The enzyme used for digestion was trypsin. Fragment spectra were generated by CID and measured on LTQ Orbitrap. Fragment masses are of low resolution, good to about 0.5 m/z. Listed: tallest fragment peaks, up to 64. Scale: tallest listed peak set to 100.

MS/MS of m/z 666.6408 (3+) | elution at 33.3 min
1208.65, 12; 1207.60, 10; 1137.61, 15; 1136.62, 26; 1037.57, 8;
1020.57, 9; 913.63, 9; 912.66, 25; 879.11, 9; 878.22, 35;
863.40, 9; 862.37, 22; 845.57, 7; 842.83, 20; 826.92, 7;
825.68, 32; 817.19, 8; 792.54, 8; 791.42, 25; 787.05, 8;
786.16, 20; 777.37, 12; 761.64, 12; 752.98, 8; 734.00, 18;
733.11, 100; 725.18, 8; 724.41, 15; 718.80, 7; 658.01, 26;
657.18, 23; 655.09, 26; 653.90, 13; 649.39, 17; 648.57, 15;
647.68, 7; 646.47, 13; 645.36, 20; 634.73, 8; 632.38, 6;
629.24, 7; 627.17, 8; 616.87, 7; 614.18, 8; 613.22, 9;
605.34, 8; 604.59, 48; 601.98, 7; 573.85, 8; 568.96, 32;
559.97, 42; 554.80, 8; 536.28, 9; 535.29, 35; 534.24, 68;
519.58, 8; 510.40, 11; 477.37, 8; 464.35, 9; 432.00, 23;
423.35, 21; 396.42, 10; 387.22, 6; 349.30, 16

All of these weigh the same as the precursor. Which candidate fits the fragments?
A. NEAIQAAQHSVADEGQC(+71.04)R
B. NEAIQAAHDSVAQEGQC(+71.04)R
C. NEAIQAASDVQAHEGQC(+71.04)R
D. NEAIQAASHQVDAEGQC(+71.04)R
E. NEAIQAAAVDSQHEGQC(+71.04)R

B, sequence NEAIQAAHDSVAQEGQC(+71.04)R.

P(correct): 0.90
What each peak is: {"y2": 349.30, "y3": 477.37, "y4": 534.24, "y6": 791.42, "y6²⁺": 396.42, "y7": 862.37, "y7²⁺": 432.00, "y14²⁺": 786.16, "y15²⁺": 842.83, "y16²⁺": 878.22, "b10": 1037.57, "b10²⁺": 519.58, "b11": 1136.62, "b11²⁺": 568.96, "b12": 1207.60, "b12²⁺": 604.59, "b14²⁺": 733.11, "b15²⁺": 761.64, "b16²⁺": 825.68, "b17²⁺": 912.66, "y5-H2O": 645.36, "y7-NH3": 845.57, "b10-H2O²⁺": 510.40, "b11-H2O²⁺": 559.97, "y6+i": 792.54, "y7+i": 863.40, "b11+i": 1137.61}